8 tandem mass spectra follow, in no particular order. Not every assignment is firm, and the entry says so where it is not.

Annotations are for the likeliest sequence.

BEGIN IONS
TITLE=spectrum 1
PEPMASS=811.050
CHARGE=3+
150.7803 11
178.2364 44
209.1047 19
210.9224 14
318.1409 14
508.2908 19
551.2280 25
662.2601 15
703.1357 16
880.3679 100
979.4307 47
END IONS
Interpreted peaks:
ion	m/z
y5	551.2280
y8 +SNQ	880.3679
y9 +V	979.4307
b2 +HA	209.1047
b5 +SIV	508.2908
y6-NH3	662.2601
Candidate: HASIVTINNNNSWVSNQSDDSK with an M+1 precursor
Conf.: 60%

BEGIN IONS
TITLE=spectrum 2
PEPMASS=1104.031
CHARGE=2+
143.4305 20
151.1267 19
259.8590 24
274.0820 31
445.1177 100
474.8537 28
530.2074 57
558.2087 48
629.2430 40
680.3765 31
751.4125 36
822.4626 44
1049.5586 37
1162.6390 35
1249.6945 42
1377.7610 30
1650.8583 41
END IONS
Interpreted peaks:
ion	m/z
y6	680.3765
y7 +A	751.4125
y8 +A	822.4626
y10 +QV	1049.5586
y11 +I	1162.6390
y12 +S	1249.6945
y13 +Q	1377.7610
b3 +C[Pyro-carbamidomethyl]WD	445.1177
b4 +L	558.2087
b5 +A	629.2430
a4	530.2074
Candidate: C[Pyro-carbamidomethyl]WDLASNQSIQVAAHEAPVK
Conf.: 70%

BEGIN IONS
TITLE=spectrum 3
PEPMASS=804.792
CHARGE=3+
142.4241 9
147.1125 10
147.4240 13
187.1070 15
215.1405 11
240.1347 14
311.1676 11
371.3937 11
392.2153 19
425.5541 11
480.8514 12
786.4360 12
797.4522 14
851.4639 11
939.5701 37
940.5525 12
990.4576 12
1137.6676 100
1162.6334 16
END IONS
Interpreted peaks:
ion	m/z
y1 +K	147.1125
y8	939.5701
y10 +PT	1137.6676
b3 +APA	240.1347
b4 +A	311.1676
Candidate: APAAPAKLPTGDAIPTPETVPLRK with an M+1 precursor
Conf.: 60%

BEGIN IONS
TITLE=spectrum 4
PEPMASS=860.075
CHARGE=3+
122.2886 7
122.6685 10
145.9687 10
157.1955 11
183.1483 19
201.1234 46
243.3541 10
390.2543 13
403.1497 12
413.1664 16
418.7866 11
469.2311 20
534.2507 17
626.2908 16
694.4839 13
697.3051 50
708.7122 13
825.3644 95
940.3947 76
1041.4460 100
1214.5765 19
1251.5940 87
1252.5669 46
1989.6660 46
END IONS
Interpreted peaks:
ion	m/z
y6	534.2507
y7 +Y	697.3051
y8 +Q	825.3644
y9 +N[Deamidated]	940.3947
y10 +T	1041.4460
y12 +PL	1251.5940
y12++	626.2908
b11	1214.5765
b4-H2O	413.1664
a2	201.1234
int(PEEL)	469.2311
Candidate: EVSDATQKPEELPLTN[Deamidated]QYGMGGGR
Conf.: 90%
Bond coverage: 7 of 23

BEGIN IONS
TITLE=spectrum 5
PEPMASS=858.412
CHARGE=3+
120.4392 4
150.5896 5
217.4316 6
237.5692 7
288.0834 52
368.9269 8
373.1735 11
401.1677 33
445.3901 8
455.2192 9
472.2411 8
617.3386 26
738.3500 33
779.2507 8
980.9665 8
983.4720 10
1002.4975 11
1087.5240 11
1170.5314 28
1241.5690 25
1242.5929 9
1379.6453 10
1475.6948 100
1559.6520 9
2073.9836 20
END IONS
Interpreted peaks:
ion	m/z
y5	617.3386
y10	1170.5314
y11 +A	1241.5690
y13 +PH	1475.6948
y13++	738.3500
y18++	980.9665
y19 +L	2073.9836
b3 +N[Deamidated]GD	288.0834
b4 +L	401.1677
a4	373.1735
Candidate: N[Deamidated]GDLVLAQNATPHASTYSDSIQNR
Conf.: 90%
Bond coverage: 8 of 23

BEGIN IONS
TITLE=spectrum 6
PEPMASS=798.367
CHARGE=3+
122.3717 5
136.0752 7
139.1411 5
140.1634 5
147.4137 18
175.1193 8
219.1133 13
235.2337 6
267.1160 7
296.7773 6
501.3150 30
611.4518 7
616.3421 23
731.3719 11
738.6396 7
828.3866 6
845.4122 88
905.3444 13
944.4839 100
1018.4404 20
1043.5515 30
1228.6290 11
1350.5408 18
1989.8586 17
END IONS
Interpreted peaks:
ion	m/z
y1 +R	175.1193
y5	501.3150
y6 +D	616.3421
y7 +D	731.3719
y8 +N	845.4122
y9 +V	944.4839
y10 +V	1043.5515
y13 +GGA	1228.6290
b8	905.3444
b9 +I	1018.4404
b13	1350.5408
y8-NH3	828.3866
a2	267.1160
Imm-Y	136.0752
Candidate: YMN[Deamidated]GHSDVIM[Oxidation]GGAVVNDDALAAR
Conf.: 80%

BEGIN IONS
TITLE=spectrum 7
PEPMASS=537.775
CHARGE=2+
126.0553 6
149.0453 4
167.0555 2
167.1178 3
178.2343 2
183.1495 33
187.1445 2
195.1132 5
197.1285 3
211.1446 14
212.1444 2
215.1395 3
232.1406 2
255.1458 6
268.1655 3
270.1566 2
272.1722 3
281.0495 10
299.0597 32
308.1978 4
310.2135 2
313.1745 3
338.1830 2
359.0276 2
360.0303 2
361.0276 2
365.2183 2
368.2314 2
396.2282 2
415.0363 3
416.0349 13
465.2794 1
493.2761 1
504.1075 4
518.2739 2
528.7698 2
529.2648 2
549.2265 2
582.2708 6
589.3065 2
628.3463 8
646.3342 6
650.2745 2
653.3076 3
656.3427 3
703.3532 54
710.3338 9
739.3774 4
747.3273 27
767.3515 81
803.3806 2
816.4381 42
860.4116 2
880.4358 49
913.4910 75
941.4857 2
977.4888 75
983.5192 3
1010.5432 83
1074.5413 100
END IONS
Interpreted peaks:
ion	m/z
y2 +PR	272.1722
y4 +YM[Oxidation]	582.2708
y5 +A	653.3076
y6 +G	710.3338
y7 +G	767.3515
y8 +L	880.4358
y9 +P	977.4888
b2 +PP	195.1132
b3 +L	308.1978
b4 +G	365.2183
b6 +GA	493.2761
b7 +Y	656.3427
b8 +M[Oxidation]	803.3806
y2-NH3	255.1458
y4-CH4SO	518.2739
y5-CH4SO	589.3065
y6-CH4SO	646.3342
y7-CH4SO	703.3532
y8-CH4SO	816.4381
y9-CH4SO	913.4910
b8-CH4SO	739.3774
a2	167.1178
a6	465.2794
a7	628.3463
precursor-H2O++	528.7698
precursor-NH3++	529.2648
precursor	1074.5413
int(PLG)	268.1655
Candidate: PPLGGAYM[Oxidation]PR
Conf.: 99%
Bond coverage: 8 of 9; Cleavage: one end was not made by the enzyme

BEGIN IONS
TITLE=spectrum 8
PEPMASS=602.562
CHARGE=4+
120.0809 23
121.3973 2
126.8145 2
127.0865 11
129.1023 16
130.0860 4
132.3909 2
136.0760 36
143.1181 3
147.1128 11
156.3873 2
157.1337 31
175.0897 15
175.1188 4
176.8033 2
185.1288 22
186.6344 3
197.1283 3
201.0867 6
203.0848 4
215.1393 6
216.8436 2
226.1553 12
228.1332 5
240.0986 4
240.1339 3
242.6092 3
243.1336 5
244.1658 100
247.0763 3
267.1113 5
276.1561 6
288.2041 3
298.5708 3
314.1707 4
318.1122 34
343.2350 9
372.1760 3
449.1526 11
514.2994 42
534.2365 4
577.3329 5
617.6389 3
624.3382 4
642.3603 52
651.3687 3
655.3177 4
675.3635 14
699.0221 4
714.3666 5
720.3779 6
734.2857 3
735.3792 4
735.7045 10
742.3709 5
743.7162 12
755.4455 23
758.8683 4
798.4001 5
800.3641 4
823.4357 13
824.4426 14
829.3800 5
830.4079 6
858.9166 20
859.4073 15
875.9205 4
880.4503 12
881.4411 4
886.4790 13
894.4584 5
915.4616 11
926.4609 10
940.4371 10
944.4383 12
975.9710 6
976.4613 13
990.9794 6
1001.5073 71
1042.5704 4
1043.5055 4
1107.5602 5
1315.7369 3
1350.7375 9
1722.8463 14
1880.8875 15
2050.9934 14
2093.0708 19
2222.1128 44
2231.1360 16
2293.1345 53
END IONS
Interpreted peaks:
ion	m/z
y1 +K	147.1128
y2 +P	244.1658
y3 +V	343.2350
y5 +YA	577.3329
y12++	675.3635
y15 +EED	1722.8463
y16+++ +K	617.6389
y18 +LE	2093.0708
y19 +E	2222.1128
y20 +A	2293.1345
b2 +LA	185.1288
b3 +E	314.1707
b14++	830.4079
b15++ +G	858.9166
b16++ +L	915.4616
y1-H2O	129.1023
y1-NH3	130.0860
y2-H2O	226.1553
a2	157.1337
int(GGL)	228.1332
int(ELE)	372.1760
Imm-Y	136.0760
Candidate: LAELEKEEDLRM[Oxidation]EGGLYAVPK with an M+1 precursor
Conf.: 99%
Bond coverage: 12 of 20

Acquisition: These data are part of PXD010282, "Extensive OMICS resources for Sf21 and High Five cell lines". Organisms in this study: Spodoptera frugiperda and Trichoplusia ni. Digest: trypsin. Charge deconvolution was applied to those fragments whose charge was readable.